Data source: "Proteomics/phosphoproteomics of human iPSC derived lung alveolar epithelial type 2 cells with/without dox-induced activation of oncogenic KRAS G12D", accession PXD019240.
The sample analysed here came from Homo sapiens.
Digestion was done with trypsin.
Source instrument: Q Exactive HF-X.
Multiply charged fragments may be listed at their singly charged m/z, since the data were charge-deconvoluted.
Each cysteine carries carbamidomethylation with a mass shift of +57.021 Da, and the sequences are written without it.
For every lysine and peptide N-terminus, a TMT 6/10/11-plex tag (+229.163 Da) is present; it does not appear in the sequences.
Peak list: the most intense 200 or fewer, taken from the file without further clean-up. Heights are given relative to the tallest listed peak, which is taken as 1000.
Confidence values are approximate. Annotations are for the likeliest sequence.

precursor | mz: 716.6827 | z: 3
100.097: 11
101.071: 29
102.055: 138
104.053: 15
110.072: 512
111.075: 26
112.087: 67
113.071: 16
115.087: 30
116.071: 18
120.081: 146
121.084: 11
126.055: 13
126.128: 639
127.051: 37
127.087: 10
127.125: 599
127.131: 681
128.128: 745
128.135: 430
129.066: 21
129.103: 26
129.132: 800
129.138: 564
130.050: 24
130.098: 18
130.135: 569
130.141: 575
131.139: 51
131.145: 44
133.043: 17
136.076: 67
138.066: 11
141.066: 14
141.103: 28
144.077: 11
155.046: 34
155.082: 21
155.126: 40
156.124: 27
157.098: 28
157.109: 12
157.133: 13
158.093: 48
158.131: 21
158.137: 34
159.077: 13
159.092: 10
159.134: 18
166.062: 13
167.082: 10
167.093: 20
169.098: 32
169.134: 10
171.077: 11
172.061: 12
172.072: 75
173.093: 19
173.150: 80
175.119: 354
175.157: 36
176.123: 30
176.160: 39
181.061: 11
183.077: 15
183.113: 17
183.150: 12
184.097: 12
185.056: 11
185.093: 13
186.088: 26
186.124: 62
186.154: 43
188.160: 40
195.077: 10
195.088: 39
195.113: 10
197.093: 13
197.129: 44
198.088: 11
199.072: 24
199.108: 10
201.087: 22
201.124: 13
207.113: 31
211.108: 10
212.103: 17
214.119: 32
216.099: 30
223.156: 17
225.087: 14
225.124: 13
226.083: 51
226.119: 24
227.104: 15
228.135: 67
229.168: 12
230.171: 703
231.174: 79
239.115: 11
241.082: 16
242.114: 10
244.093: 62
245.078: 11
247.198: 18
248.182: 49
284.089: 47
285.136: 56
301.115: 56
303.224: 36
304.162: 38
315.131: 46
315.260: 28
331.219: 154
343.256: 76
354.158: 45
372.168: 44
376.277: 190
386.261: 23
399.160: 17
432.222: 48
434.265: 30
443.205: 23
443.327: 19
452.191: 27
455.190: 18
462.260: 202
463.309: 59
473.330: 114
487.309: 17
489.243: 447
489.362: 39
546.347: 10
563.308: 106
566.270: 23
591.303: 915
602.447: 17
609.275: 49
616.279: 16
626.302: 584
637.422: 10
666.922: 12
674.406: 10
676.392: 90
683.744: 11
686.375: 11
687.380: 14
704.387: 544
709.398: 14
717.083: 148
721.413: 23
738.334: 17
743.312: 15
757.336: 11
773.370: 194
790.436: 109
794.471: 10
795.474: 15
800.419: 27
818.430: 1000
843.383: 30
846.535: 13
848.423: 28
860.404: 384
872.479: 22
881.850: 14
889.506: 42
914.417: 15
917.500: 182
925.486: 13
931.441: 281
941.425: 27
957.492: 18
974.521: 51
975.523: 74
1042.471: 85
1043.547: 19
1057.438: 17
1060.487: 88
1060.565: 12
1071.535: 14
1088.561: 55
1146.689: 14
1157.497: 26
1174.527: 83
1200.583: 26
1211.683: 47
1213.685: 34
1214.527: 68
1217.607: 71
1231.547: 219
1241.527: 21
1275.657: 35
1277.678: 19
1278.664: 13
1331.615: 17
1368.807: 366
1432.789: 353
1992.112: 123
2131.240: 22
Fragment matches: 175.119 [y1 +R]; 304.162 [y2 +E]; 432.222 [y3 +Q]; 489.243 [y4 +G]; 626.302 [y5 +H]; 773.370 [y6 +F]; 860.404 [y7 +S]; 931.441 [y8 +A]; 1060.487 [y9 +E]; 1174.527 [y10 +N]; 1231.547 [y11 +G]; 616.279 [y11(2+)]; 331.219 [b1 +T]; 462.260 [b2 +M]; 591.303 [b3 +E]; 704.387 [b4 +L]; 818.430 [b5 +N]; 917.500 [b6 +V]; 974.521 [b7 +G]; 1088.561 [b8 +N]; 1217.607 [b9 +E]; 157.109 [y1-18]; 158.093 [y1-17]; 609.275 [y5-17]; 843.383 [y7-17]; 914.417 [y8-17]; 1042.471 [y9-18]; 1157.497 [y10-17]; 1214.527 [y11-17]; 686.375 [b4-18]; 800.419 [b5-18]; 957.492 [b7-17]; 1071.535 [b8-17]; 1200.583 [b9-17]; 303.224 [a1]; 434.265 [a2]; 563.308 [a3]; 676.392 [a4]; 790.436 [a5]; 889.506 [a6]; 1060.565 [a8]; 129.103 [int. VG-28]; 141.066 [int. AS-18]; 144.077 [int. GN-28]; 157.098 [int. VG]; 159.077 [int. AS]; 167.093 [int. HG-28]; 172.072 [int. GN]; 173.093 [int. EA-28]; 183.077 [int. EA-18]; 186.088 [int. GQ]; 186.124 [int. NV-28]; 195.088 [int. HG]; 201.087 [int. EA]; 214.119 [int. NV]; 216.099 [int. NE-28]; 226.083 [int. NE-18]; 228.135 [int. LN]; 244.093 [int. NE]; 285.136 [int. FH]; 301.115 [int. GNE]; 315.131 [int. NEA]; 354.158 [int. SFH-18]; 372.168 [int. SFH]; 443.205 [int. ASFH]; 452.191 [int. HGQE]; 101.071 [immonium Q]; 102.055 [immonium E]; 104.053 [immonium M]; 110.072 [immonium H]; 112.087 [immonium R-17]; 120.081 [immonium F]; 230.171 [intact tag]; 126.128 [reporter]; 127.125 [reporter]; 127.131 [reporter]; 128.128 [reporter]; 128.135 [reporter]; 129.132 [reporter]; 129.138 [reporter]; 130.135 [reporter]; 130.141 [reporter]; 131.139 [reporter]; 131.145 [reporter]; 111.075 [immonium H+i]; 121.084 [immonium F+i]; 176.123 [y1+i]; 231.174 [intact tag+i]
Candidate sequences:
1. TMELNVGNEASFHGQER, 0.99
PTMs: only the fixed ones
Formula: C87[13C]4H143N26[15N]O31S
Calculated monoisotopic mass: 2147.0269 Da
Mass error: -0.3 ppm
Bond coverage: 16 of 16
Protein match: Telomere-associated protein RIF1 (RIF1, Q5UIP0)
Position in protein: 1916-1932